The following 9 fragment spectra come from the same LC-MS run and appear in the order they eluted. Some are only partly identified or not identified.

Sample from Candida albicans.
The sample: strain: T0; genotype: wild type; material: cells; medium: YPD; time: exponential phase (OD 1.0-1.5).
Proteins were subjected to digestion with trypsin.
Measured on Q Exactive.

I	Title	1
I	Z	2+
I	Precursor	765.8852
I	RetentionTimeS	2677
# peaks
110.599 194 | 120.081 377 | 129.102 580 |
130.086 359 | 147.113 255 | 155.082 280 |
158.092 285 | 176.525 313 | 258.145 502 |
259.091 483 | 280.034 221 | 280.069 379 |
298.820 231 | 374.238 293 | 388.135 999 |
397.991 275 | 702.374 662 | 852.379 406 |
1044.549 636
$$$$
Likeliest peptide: (+42.01)-SEEVDKVAEQVQK
Conf.: fairly high
Chemical formula: C64H107N17O26 | Calculated mass: 1529.7573 Da | From protein: Lysine--tRNA ligase (KRS1, Q5ADU2) | Residues: 2-14
Peak assignments: 147.11: y1; 374.24: y3; 702.37: y6; 1044.55: y9; 259.09: b2; 388.14: b3; 129.10: y1-H2O; 130.09: y1-NH3; 258.15: y2-NH3

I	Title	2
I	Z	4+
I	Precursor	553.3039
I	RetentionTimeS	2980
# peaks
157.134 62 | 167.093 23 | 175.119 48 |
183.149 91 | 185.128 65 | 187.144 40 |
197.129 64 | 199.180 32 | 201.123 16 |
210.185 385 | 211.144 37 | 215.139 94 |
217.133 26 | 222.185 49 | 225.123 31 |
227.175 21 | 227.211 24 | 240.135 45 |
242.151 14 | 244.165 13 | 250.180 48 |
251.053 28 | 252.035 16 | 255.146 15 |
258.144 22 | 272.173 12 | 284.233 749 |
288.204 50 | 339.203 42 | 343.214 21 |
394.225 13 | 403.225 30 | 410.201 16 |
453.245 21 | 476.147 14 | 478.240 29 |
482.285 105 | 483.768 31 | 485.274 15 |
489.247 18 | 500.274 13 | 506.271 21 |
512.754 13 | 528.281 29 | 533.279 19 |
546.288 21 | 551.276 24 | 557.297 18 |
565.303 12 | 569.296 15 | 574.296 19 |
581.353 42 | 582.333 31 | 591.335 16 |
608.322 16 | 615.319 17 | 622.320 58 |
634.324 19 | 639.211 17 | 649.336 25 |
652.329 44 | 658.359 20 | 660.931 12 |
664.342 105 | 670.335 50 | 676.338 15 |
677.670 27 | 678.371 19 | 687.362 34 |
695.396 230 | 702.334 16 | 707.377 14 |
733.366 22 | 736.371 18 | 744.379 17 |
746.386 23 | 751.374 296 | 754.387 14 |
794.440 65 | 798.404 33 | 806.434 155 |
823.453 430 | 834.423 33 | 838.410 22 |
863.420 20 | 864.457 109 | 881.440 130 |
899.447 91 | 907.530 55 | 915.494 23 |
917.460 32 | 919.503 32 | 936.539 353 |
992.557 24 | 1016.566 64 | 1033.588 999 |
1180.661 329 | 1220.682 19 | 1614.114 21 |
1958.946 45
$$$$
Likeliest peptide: none found

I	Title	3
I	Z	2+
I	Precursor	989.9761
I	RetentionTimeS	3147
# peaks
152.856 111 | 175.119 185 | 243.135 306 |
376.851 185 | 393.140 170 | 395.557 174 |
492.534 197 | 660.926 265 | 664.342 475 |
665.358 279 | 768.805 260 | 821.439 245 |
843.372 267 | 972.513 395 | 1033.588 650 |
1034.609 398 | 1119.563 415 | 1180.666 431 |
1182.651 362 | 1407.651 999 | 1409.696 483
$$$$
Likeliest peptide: ELLSEGSGSGGGGAGVGFDVAR
Conf.: low
Peak assignments: 175.12: y1; 664.34: y6; 1119.56: y13; 1407.65: y17; 243.14: b2

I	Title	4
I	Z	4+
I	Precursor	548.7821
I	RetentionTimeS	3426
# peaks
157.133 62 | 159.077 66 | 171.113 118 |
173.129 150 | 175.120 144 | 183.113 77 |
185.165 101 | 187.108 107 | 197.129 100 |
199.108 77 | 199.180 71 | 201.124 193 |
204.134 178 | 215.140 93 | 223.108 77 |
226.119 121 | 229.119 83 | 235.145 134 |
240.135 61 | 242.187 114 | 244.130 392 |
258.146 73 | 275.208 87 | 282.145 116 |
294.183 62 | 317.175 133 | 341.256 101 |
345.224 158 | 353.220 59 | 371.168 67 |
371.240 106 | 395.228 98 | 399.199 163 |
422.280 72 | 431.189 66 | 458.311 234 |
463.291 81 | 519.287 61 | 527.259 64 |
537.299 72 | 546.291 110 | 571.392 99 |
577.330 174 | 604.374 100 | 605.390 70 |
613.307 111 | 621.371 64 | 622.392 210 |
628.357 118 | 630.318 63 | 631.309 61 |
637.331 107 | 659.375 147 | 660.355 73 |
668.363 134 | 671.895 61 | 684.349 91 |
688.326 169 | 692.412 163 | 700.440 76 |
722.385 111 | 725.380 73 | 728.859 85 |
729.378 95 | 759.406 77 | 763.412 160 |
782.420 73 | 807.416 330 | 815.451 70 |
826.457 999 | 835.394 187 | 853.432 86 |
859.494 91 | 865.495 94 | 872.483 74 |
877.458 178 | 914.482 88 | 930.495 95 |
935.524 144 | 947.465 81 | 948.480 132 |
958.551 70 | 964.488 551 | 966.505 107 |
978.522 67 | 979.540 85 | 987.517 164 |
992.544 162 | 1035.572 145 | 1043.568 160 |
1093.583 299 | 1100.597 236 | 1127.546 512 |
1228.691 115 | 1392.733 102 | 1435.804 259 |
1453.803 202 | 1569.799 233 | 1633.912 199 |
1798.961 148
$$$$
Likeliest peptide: ELDKYGFLVYSNWNTSKK
Conf.: fairly high
Chemical formula: C102H150N24O30 | Calculated mass: 2191.0950 Da | From protein: pyridoxal 5'-phosphate synthase (PDX3, A0A1D8PSU2) | Residues: 117-134
Peak assignments: 275.21: y2; 463.29: y4; 577.33: y5; 763.41: y6; 877.46: y7; 964.49: y8; 1127.55: y9; 966.51: b8; 947.47: y8-NH3; 631.31: b5-H2O; 688.33: b6-H2O; 835.39: b7-H2O; 948.48: b8-H2O; 215.14: a2

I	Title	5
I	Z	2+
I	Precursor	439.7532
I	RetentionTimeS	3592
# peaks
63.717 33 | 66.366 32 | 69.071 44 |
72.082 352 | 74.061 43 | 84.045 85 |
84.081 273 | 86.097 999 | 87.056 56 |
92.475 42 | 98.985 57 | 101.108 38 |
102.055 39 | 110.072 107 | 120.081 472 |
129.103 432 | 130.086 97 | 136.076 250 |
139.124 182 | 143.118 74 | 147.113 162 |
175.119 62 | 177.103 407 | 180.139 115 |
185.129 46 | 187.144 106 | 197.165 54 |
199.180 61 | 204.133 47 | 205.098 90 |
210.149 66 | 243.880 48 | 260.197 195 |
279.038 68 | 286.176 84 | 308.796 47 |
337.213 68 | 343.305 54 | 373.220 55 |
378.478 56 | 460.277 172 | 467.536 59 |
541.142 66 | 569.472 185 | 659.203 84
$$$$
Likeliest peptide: no peptide assigned

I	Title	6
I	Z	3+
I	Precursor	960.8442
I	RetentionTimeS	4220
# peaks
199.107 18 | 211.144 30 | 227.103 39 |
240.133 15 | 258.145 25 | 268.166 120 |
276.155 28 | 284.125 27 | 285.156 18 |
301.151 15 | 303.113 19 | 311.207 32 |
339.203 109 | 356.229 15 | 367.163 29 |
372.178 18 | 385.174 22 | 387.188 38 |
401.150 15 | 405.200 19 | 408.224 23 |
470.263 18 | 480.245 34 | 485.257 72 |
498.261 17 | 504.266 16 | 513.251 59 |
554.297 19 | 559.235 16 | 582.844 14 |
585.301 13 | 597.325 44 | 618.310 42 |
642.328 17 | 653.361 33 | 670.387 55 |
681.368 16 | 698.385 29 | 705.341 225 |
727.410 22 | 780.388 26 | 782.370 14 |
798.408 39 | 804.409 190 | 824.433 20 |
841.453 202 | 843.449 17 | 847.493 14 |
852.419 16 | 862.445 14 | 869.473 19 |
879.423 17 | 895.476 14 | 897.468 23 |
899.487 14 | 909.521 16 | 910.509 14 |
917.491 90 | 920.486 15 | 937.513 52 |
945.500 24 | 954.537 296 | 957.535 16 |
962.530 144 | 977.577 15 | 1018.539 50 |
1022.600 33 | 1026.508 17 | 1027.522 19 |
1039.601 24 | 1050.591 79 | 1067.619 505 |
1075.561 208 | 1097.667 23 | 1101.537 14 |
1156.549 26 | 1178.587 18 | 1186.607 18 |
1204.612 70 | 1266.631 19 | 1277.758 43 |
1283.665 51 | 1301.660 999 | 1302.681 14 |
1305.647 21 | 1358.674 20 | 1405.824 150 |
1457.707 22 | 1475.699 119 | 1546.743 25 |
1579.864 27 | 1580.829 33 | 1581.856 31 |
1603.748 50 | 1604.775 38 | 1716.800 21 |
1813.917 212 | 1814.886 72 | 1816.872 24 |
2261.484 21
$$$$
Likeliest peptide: unassigned

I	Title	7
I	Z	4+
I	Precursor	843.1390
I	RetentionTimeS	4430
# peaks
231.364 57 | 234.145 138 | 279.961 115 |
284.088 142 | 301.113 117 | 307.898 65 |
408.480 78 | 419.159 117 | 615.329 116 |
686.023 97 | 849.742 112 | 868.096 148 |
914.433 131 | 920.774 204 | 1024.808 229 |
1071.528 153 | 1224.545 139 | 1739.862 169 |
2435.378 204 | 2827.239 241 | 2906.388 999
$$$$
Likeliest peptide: GNEYFC(+57.02)DIDDEYIRDRFNLTGLNSEVSK
Conf.: low
Peak assignments: 234.15: y2; 2906.39: y24; 301.11: b3; 284.09: b3-NH3

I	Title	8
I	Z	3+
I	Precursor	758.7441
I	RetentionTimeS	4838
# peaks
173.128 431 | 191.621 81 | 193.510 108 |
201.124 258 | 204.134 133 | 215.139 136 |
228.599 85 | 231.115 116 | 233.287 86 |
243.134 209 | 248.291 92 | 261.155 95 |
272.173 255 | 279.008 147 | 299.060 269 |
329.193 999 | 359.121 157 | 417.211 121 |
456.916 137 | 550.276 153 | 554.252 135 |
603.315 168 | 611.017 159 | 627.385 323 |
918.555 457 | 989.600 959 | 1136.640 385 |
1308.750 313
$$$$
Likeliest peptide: AGATFIELYTAFAYKGPGLVGK
Conf.: low
Peak assignments: 204.13: y2; 627.39: y7; 918.56: y9; 1136.64: y11; 1308.75: y13

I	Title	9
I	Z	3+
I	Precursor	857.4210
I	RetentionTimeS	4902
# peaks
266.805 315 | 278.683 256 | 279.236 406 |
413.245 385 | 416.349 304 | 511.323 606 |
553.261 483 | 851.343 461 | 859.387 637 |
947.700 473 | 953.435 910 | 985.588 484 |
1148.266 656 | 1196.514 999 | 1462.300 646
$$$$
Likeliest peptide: EYKLVEGILESIDQGDVEGFSDK
Conf.: low
Peak assignments: 553.26: y5; 953.44: y9; 1196.51: y11